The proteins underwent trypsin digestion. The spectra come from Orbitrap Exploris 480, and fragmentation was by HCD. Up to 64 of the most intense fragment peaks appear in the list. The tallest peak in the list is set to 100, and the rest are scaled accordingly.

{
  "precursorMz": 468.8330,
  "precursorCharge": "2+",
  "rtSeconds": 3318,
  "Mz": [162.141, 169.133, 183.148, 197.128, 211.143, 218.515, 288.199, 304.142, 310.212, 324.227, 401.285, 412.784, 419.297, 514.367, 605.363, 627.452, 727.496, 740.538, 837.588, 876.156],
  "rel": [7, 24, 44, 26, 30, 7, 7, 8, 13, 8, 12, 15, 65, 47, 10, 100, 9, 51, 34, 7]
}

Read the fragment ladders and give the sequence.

The uncharged mass of the precursor at m/z 468.8330 (2+) is 935.651 Da.

y-ion series, C-terminus onward, starting at 19.018 (water plus a proton):
y2 288.199: +269.181 = a gap, perhaps L/I + R
y3 401.285: +113.086 = L/I
y4 514.367: +113.082 = L/I
y5 627.452: +113.085 = L/I
y6 740.538: +113.086 = L/I
y7 837.588: +97.050 = P
Mass difference, last y ion to MH+: 99.07 = V

b series, read from the N-terminus, starting from a proton (1.007):
b2 197.128: +196.121 = a gap, perhaps P + V
b3 310.212: +113.084 = L/I

These singly charged ions give only part of the sequence: VPLLLL<gap 269.181>. L is written for L/I.

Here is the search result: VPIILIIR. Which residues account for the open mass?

IR accounts for the 269.181 gap (calc. 269.185).
The whole peptide comes to 935.653 Da, against 935.651 measured.

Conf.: 99%
Identified fragments: {"169.133": "a2", "183.148": "PI-CO internal", "197.128": "b2", "211.143": "PI internal", "288.199": "y2", "310.212": "b3", "324.227": "PII internal", "401.285": "y3", "419.297": "y7++", "514.367": "y4", "627.452": "y5", "740.538": "y6", "837.588": "y7"}